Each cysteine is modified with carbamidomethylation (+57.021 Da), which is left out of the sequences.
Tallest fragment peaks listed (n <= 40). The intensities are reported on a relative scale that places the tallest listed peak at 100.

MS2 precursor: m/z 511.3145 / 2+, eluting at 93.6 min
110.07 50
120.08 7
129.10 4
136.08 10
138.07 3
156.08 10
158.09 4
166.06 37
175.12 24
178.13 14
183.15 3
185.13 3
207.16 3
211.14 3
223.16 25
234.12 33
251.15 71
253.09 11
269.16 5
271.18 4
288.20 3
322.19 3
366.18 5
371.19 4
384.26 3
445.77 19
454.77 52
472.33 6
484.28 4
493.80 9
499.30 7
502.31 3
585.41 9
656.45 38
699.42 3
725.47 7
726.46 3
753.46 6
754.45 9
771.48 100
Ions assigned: 175.12 (y1 +R) | 288.20 (y2 +I) | 472.33 (y4 +AL) | 585.41 (y5 +L) | 656.45 (y6 +A) | 771.48 (y7 +N(+0.98)) | 454.77 (y8^2 +H) | 251.15 (b2 +LH) | 366.18 (b3 +N(+0.98)) | 158.09 (y1-NH3) | 271.18 (y2-NH3) | 384.26 (y3-NH3) | 754.45 (y7-NH3) | 223.16 (a2) | 502.31 (precursor-H2O^2) | 185.13 (int(AL)) | 253.09 (int(HN(+0.98))) | 371.19 (int(N(+0.98)ALA)) | 110.07 (immonium H)
What it could be:
  LHN(+0.98)ALALIR, probability 99%
Modifications: deamidation on N3
Explained intensity: 69%
Backbone bonds with an ion: 7 of 8
From protein: Peroxisomal bifunctional enzyme (EHHADH, Q08426)
Residues whose order the peaks leave open: A6-L7

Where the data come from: The sample analysed here came from Homo sapiens. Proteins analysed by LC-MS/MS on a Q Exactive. The proteins were cleaved with trypsin. These are HCD spectra.